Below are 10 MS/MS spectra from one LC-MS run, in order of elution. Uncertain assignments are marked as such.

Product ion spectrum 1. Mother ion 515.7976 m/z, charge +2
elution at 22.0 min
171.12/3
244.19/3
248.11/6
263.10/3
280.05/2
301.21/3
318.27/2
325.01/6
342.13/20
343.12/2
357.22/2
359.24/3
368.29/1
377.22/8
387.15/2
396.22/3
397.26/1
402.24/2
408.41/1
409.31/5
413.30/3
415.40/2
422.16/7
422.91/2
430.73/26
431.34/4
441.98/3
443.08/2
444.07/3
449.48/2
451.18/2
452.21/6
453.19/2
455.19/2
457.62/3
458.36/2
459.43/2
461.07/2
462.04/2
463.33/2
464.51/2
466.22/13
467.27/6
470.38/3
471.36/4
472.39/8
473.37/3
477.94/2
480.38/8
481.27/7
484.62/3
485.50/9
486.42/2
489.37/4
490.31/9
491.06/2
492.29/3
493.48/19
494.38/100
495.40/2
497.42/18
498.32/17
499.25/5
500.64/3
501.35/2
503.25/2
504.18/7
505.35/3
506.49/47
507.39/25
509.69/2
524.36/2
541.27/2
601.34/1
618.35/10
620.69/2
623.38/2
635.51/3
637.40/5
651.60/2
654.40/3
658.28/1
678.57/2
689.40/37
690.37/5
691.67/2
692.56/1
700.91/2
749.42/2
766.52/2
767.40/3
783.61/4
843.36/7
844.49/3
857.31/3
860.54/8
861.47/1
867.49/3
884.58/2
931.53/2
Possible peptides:
  VAK(+43.01)AQIETK | highly likely, 90%
Theoretical neutral mass: 1029.5819 Da; Mass error: -1.2 ppm; Backbone bonds with an ion: 7 of 8; Observed mass: 1029.581 Da
Fragment matches: 248.11 is y2, 377.22 is y3, 490.31 is y4, 618.35 is y5, 689.40 is y6, 860.54 is y7, 430.73 is y7^2+, 466.22 is y8^2+, 171.12 is b2, 342.13 is b3, 413.30 is b4, 654.40 is b6, 359.24 is y3-H2O, 472.39 is y4-H2O, 396.22 is b4-NH3, 637.40 is b6-NH3, 867.49 is b8-NH3, 506.49 is parent-H2O^2+, 690.37 is y6 iso1, 861.47 is y7 iso1

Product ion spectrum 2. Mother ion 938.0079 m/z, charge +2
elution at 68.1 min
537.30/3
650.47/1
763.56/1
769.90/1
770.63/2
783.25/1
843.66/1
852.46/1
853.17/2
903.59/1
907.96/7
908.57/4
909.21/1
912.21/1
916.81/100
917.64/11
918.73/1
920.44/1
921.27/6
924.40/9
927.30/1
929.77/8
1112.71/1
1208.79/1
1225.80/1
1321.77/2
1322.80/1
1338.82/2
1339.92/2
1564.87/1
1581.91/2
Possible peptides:
  (+43.01)-AITQERKNQLINEFK | less likely, 30%
  AITQERK(+43.01)NQLINEFK | less likely, 10%
These differ only in where the modification sits.
Observed mass: 1874.001 Da
Fragment matches under the best match: 537.30 is y4, 650.47 is y5, 763.56 is y6, 1112.71 is b9, 1338.82 is b11, 1581.91 is b13, 1321.77 is b11-NH3, 1322.80 is b11-NH3 iso1, 1339.92 is b11 iso1

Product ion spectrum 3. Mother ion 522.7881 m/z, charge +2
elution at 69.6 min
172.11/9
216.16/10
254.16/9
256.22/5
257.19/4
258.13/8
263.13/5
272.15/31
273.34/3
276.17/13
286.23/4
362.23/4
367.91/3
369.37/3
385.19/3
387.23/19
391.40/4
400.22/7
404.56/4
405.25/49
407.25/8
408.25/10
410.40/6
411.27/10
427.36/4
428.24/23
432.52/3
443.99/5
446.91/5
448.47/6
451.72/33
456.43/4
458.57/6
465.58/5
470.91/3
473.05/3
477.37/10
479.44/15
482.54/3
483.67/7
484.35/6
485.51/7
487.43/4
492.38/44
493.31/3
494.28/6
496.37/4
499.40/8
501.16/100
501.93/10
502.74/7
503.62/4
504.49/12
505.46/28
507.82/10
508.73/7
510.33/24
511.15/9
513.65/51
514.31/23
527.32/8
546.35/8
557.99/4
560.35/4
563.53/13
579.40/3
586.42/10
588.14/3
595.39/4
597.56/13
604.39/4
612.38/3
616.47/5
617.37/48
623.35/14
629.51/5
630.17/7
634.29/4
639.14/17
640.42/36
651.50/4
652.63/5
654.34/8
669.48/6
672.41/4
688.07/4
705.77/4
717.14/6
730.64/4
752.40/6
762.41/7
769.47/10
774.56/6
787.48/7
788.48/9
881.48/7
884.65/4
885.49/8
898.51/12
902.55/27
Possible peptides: none found
Observed mass: 1043.562 Da

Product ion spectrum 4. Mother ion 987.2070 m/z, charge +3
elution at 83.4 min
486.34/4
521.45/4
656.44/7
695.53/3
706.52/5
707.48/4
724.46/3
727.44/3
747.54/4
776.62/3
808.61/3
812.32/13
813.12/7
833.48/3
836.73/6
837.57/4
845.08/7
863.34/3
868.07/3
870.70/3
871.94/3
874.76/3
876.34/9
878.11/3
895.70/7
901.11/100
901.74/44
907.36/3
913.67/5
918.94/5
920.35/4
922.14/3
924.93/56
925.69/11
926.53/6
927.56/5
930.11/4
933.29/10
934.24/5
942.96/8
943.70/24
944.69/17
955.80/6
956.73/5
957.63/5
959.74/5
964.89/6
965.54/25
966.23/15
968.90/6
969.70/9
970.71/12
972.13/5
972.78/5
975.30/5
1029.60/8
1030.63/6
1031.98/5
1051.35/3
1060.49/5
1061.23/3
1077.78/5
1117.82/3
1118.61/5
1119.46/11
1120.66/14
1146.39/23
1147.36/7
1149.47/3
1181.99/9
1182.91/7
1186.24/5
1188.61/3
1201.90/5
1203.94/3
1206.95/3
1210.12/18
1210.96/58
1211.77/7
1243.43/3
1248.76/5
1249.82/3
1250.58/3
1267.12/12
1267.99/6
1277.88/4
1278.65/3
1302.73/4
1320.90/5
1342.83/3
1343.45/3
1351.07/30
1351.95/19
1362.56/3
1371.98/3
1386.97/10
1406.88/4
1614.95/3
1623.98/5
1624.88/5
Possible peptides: no confident match
Observed mass: 2958.599 Da

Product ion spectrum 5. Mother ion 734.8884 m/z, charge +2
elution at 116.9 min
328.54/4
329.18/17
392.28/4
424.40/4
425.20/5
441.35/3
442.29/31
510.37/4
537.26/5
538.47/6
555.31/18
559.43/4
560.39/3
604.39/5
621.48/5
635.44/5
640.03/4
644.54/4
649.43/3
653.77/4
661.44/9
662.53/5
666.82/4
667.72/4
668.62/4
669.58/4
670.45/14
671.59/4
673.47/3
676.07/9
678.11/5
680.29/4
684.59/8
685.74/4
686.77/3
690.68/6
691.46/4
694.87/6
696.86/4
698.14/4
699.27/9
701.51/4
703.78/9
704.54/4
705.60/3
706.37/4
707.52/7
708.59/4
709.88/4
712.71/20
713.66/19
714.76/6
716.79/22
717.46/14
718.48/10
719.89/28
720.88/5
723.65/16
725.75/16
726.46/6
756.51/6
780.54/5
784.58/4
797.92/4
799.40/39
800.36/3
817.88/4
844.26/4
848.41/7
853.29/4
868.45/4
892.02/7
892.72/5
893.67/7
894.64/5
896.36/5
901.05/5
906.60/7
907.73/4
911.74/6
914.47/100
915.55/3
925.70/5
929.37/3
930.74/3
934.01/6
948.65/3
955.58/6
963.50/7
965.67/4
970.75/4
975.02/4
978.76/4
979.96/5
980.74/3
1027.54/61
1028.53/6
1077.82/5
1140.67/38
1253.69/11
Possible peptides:
  (+57.02)-TGLLIDPYFSGTK | about even, 55%
Observed mass: 1467.762 Da
Fragment matches: 392.28 is y4, 799.40 is y7, 914.47 is y8, 1027.54 is y9, 1140.67 is y10, 1253.69 is y11, 329.18 is b3, 442.29 is b4, 555.31 is b5, 670.45 is b6, 537.26 is b5-H2O, 725.75 is parent-H2O^2+, 671.59 is b6 iso1, 800.36 is y7 iso1, 915.55 is y8 iso1, 1028.53 is y9 iso1

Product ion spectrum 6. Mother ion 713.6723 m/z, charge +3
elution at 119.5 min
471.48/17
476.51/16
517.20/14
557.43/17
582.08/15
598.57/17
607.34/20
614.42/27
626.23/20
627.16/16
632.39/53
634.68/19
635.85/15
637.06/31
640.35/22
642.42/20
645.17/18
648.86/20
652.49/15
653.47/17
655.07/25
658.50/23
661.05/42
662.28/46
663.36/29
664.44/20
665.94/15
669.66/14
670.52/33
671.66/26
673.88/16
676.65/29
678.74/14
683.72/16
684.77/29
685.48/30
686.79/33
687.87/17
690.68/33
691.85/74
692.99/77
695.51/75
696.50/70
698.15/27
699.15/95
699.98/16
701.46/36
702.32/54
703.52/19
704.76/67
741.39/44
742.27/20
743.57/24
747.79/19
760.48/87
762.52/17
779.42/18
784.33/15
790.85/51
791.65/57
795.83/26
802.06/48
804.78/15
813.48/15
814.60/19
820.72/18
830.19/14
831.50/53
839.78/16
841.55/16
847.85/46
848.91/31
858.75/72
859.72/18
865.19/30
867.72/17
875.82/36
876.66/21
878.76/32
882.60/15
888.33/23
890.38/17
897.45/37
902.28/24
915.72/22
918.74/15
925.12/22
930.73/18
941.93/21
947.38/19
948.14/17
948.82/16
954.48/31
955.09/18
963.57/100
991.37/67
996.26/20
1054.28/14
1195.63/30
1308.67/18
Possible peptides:
  NVEDTVSMFGDIAGAK(+43.01)DQAK | highly likely, 90%
Theoretical neutral mass: 2137.9950 Da; Mass error: +0.0 ppm; Backbone bonds with an ion: 10 of 19; Observed mass: 2137.995 Da
Fragment matches: 632.39 is y5, 760.48 is y7, 831.50 is y8, 698.15 is y13^2+, 741.39 is y14^2+, 790.85 is y15^2+, 841.55 is y16^2+, 963.57 is y18^2+, 658.50 is b6, 1195.63 is b11, 598.57 is b11^2+, 1308.67 is b12, 655.07 is b12^2+, 690.68 is b13^2+, 897.45 is b17^2+, 614.42 is y5-H2O, 813.48 is y8-H2O, 640.35 is b6-H2O

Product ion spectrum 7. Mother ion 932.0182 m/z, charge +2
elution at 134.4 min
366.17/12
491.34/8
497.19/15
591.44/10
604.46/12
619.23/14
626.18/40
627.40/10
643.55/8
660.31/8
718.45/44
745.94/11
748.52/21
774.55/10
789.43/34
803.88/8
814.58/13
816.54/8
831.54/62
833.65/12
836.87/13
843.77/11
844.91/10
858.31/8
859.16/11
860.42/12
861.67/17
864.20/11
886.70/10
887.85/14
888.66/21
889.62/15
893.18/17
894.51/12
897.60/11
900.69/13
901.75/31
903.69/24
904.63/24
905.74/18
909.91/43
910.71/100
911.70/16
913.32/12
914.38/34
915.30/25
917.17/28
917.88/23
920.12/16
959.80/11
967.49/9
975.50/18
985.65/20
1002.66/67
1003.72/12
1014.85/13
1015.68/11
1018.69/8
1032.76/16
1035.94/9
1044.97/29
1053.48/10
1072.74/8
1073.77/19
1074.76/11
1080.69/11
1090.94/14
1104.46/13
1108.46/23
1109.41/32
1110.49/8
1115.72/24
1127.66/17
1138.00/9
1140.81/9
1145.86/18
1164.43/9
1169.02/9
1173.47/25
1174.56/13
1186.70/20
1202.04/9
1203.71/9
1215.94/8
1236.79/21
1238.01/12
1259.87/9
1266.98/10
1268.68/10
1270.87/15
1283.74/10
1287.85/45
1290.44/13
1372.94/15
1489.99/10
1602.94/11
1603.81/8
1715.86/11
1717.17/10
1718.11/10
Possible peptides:
  LESFVTALK(+43.01)LNLENTK | highly likely, 90%
Theoretical neutral mass: 1862.0149 Da; Mass error: +3.7 ppm; Backbone bonds with an ion: 8 of 15; Observed mass: 1862.022 Da
Fragment matches: 491.34 is y4, 604.46 is y5, 718.45 is y6, 831.54 is y7, 1002.66 is y8, 1115.72 is y9, 1186.70 is y10, 1287.85 is y11, 748.52 is b7, 861.67 is b8, 1032.76 is b9, 1145.86 is b10, 1259.87 is b11, 1372.94 is b12, 985.65 is y8-NH3, 1602.94 is y14-H2O, 1127.66 is b10-H2O, 1003.72 is y8 iso1, 1603.81 is y14-H2O iso1

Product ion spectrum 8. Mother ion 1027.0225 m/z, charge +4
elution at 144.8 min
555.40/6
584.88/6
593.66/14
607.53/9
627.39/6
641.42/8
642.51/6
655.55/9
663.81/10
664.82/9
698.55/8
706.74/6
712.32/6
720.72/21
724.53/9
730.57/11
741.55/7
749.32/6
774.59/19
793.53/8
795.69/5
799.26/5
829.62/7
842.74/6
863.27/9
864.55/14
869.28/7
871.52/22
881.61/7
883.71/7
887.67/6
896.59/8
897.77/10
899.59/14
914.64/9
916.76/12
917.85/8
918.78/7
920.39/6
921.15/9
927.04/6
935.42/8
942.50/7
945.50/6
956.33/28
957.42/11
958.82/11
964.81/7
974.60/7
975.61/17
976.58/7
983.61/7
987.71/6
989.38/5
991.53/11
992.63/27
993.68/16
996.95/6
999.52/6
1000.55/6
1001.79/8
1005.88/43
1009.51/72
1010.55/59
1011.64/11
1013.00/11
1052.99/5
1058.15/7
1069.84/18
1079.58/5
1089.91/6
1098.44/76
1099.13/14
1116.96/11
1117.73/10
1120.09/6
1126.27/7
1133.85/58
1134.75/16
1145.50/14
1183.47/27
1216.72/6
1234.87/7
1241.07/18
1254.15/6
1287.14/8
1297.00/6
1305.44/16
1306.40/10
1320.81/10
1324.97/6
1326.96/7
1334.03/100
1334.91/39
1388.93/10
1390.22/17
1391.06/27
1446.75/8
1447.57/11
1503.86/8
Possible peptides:
  (+43.01)-LAMRKDENVLLIGEDVAGGAAVDHLQDDEAWGGVLGVTK | more likely than not, 70%
  LAMRK(+43.01)DENVLLIGEDVAGGAAVDHLQDDEAWGGVLGVTK | less likely, 5%
These differ only in where the modification sits.
Observed mass: 4104.061 Da
Fragment matches under the best match: 730.57 is y8, 916.76 is y9, 987.71 is y10, 1005.88 is y19^2+, 1069.84 is y21^2+, 1098.44 is y22^2+, 1183.47 is y24^2+, 1241.07 is y25^2+, 1305.44 is y26^2+, 1334.03 is y27^2+, 1390.22 is y28^2+, 1446.75 is y29^2+, 607.53 is b10^2+, 663.81 is b11^2+, 720.72 is b12^2+, 956.33 is b17^2+, 1013.00 is b19^2+, 899.59 is y9-NH3, 1133.85 is y23^2+ or b22^2+, 917.85 is y9 iso1

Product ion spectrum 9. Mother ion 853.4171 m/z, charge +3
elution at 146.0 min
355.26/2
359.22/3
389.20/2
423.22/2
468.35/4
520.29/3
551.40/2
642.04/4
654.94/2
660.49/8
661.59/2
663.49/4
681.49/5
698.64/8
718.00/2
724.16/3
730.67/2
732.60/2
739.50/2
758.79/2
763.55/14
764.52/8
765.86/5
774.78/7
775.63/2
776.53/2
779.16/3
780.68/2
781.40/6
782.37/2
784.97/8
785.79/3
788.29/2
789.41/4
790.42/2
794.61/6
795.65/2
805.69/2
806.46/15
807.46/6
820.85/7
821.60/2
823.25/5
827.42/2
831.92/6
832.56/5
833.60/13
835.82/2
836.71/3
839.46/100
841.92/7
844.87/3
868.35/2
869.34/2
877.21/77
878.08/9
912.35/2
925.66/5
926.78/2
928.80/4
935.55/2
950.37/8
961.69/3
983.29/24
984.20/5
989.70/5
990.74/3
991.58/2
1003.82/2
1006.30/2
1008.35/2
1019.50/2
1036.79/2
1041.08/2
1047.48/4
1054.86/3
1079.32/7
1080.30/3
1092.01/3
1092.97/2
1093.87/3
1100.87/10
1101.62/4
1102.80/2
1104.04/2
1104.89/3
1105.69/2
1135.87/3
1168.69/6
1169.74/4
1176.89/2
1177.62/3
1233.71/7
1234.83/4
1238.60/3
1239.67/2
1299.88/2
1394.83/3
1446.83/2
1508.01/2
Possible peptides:
  (+43.01)-YGSDKPDTRFDMLLTDVSDIVK | highly likely, 85%
Theoretical neutral mass: 2557.2370 Da; Mass error: -2.9 ppm; Backbone bonds with an ion: 10 of 21; Observed mass: 2557.229 Da
Fragment matches: 359.22 is y3, 660.49 is y6, 989.70 is y9, 1233.71 is y11, 877.21 is y15^2+, 983.29 is y17^2+, 698.64 is y18^3+, 1104.89 is y19^2+, 1176.89 is y21^2+, 784.97 is y21^3+, 806.46 is b7, 841.92 is b14^2+, 1100.87 is b19^2+, 789.41 is b7-NH3, 661.59 is y6 iso1, 790.42 is b7-NH3 iso1, 807.46 is b7 iso1, 990.74 is y9 iso1, 1234.83 is y11 iso1

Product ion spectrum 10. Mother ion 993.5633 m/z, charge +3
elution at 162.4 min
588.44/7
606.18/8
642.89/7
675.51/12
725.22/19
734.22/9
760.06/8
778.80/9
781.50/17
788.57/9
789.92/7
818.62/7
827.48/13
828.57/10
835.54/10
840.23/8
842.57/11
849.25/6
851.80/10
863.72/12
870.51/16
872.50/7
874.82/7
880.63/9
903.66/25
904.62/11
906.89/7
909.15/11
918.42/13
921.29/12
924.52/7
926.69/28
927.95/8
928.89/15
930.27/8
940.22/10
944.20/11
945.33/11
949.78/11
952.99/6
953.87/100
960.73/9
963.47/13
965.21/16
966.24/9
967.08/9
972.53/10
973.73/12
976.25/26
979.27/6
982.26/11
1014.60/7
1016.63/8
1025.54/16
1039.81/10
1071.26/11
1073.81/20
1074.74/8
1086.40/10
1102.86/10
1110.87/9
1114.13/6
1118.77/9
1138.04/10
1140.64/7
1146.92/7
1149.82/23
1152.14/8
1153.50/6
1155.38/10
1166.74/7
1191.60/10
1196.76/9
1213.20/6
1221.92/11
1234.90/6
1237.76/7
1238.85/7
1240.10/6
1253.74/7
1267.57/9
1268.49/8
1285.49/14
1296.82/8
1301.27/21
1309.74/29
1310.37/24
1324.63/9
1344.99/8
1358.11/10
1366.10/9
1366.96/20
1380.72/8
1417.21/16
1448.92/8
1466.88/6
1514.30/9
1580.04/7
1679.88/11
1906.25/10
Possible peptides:
  (+43.01)-C(+57.02)LLAGIRPEIAQTIVNLGIDLSQVITK | about even, 60%
Observed mass: 2977.668 Da
Fragment matches: 588.44 is y5, 675.51 is y6, 788.57 is y7, 903.66 is y8, 1016.63 is y9, 1073.81 is y10, 1240.10 is y23^2+, 827.48 is b7, 924.52 is b8, 1166.74 is b10, 1237.76 is b11, 1466.88 is b13, 734.22 is b13^2+, 1580.04 is b14, 840.23 is b15^2+, 1906.25 is b17, 953.87 is b17^2+, 982.26 is b18^2+, 1309.74 is b24^2+, 1417.21 is b26^2+, 725.22 is b13-H2O^2+, 904.62 is y8 iso1, 1074.74 is y10 iso1, 1238.85 is b11 iso1

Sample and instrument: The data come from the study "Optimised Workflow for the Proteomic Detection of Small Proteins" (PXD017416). Organism: Bacillus subtilis subsp. subtilis str. 168. Sample conditions: strain: 168 trp+; material: cells; extract: Lys-C digest; method: LTQ Orbitrap Elite, CID. Precursor fragmentation: CID. Fragment tolerance: 0.5 m/z.